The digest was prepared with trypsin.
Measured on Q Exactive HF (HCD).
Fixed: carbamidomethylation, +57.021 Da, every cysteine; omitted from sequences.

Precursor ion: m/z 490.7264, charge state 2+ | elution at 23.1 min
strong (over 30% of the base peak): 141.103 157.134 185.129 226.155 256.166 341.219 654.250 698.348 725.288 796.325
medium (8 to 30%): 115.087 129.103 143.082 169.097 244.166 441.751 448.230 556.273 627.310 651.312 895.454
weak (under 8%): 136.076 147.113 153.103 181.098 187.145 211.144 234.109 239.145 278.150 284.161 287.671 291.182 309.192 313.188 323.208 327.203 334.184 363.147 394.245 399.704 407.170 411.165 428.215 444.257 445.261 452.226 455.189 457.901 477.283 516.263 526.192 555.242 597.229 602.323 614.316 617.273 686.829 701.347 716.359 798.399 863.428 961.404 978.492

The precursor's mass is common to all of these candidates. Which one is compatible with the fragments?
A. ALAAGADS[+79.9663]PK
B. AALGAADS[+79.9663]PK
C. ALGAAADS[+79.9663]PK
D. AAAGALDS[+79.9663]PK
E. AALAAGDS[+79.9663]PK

The answer is A. b and y ions that find a matching peak: 12 for A, 10 for B, 8 for C, 5 for D and 10 for E.

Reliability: near certain, 99%
Peak annotations:
ion	m/z
a(2)	157.134
y(8)	796.325
b(2)	185.129
y(6)	654.250
y(7)	725.288
y(8)-H3PO4	698.348
y(2)-H2O	226.155
b(3)	256.166
y(2)	244.166
y(6)-H3PO4	556.273
y(7)-H3PO4	627.310
y(1)-H2O	129.103
int AA	143.082
int AA-CO	115.087
b(4)-H2O	309.192
y(5)	597.229
y(4)-H3PO4	428.215
y(4)	526.192
y(3)	411.165
b(4)	327.203
y(3)-H3PO4	313.188
y(1)	147.113
y(7)++	363.147